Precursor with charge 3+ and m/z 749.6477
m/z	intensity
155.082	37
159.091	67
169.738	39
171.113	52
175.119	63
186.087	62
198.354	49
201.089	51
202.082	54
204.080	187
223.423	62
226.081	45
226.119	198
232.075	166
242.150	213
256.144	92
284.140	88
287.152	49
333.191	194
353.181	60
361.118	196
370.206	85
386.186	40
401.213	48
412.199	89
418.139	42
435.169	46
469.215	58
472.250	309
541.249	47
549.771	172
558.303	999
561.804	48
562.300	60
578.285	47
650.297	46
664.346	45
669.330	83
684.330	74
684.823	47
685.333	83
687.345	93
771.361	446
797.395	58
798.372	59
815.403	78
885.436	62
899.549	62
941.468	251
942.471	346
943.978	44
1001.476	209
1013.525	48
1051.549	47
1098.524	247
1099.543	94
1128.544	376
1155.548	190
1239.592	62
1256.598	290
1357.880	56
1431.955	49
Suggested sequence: C(+57.02)AEGC(+57.02)QNSNAGPWQEPQWK
How sure: 99%
Elemental formula: C94H135N29O32S2; Mass error: -2.5 ppm; Backbone bonds with an ion: 11 of 18
Peak identities: 155.082 = int GP, 159.091 = immonium W, 186.087 = int NA, 202.082 = int NS, 204.080 = a_2, 226.119 = int PQ, 232.075 = b_2, 256.144 = int PW-CO, 284.140 = int PW, 333.191 = y_2, 361.118 = b_3, 412.199 = int PWQ, 418.139 = b_4, 469.215 = int GPWQ, 541.249 = y_8-NH3^2, 549.771 = y_8^2, 558.303 = y_4, 578.285 = y_9^2, 669.330 = y_5-H2O, 687.345 = y_5, 771.361 = y_13^2, 797.395 = y_6-H2O, 798.372 = y_6-NH3, 815.403 = y_6, 1001.476 = y_7, 1098.524 = y_8, 1155.548 = y_9

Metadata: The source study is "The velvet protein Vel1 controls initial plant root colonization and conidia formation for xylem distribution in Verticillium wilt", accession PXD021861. Taxon: Verticillium dahliae JR2. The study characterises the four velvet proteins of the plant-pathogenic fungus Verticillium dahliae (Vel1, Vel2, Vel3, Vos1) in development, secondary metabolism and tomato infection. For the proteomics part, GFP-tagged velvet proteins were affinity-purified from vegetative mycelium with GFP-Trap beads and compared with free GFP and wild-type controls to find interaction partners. Sample details: strain: JR2; material: mycelium; medium: potato dextrose medium; time: 72 h growth; extract: GFP-Trap affinity pull-down. Digestion enzyme: trypsin. What were the spectra measured on? Q Exactive HF. These are deconvoluted peaks, so an ion of higher charge, the precursor included, can appear at its 1+ m/z.